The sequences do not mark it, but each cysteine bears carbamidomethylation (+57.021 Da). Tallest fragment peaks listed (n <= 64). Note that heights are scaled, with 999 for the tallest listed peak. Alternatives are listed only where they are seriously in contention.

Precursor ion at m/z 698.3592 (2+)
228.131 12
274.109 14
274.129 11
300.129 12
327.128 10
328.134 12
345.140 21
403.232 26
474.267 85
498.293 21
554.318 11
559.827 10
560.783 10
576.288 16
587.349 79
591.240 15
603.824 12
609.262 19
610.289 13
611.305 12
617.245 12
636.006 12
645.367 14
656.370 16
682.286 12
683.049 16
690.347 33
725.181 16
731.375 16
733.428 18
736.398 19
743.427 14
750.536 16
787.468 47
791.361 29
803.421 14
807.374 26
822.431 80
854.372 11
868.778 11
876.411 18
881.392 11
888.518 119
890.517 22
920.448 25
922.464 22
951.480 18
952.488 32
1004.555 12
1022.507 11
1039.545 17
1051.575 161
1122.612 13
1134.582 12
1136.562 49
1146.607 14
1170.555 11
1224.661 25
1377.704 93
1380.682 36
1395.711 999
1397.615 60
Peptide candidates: {"GDTAYTK(lac)LALDR": "90%"}
Modifications: lactylation on K7 | Share of listed intensity explained: 64% | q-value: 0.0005 | Source protein: Trimethyllysine dioxygenase, mitochondrial (Tmlhe, Q91ZE0) | Location: 230-241 | Organism: Mus musculus | Precursor neutral mass: 1394.704 Da | Residues the ladder does not order: G1-T3, L10-D11
Annotation: parent at 1395.711; y8 at 1051.575; y7 at 888.518; y4 at 474.267; y5 at 587.349; y6 at 787.468; b7-H2O at 791.361; y3 at 403.232; b8 at 922.464; b4 at 345.140; b6 at 609.262; b6-H2O at 591.240; b3 at 274.109; y9 at 1122.612; b11²⁺ at 611.305; y10-NH3²⁺ at 603.824; b4-H2O at 327.128

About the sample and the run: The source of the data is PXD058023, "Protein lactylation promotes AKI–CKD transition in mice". Sample from Mus musculus. The sample: material: kidney. Digest: trypsin. The mass spectrometer was timsTOF Pro. Fragment peaks have been charge-reduced to 1+ wherever their charge could be determined.